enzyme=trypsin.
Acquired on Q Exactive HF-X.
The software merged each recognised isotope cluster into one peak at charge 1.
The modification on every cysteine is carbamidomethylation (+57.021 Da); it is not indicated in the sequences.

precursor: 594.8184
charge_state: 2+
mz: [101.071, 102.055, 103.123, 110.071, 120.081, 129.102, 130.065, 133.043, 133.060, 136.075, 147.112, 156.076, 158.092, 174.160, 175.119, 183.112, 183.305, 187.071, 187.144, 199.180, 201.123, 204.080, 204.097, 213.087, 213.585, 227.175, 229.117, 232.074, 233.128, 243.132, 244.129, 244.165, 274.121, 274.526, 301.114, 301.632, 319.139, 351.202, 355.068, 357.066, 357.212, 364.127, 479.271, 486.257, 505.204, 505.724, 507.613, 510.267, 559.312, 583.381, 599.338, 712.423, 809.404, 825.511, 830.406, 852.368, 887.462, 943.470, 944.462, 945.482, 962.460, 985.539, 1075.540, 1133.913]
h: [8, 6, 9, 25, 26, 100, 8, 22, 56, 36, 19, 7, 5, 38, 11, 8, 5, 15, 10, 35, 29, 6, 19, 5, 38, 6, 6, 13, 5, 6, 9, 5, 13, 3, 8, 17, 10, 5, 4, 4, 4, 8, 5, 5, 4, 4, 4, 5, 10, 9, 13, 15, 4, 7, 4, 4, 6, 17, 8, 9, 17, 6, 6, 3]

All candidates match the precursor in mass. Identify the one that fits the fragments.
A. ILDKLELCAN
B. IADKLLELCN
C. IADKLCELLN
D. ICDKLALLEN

Answer: A
The counts of b and y ions that match are 10 for A, 2 for B, 3 for C and 4 for D.

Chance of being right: 0.99
Fragment matches: 102.055 = imm. E | 133.043 = imm. C(cam) | 133.060 = y1 | 187.071 = y2-NH3 | 199.180 = a2 | 204.097 = y2 | 227.175 = b2 | 357.212 = int LDK | 364.127 = y3 | 486.257 = int DKLE | 583.381 = b5 | 712.423 = b6 | 825.511 = b7 | 830.406 = y7-NH3 | 962.460 = y8 | 985.539 = b8 | 1075.540 = y9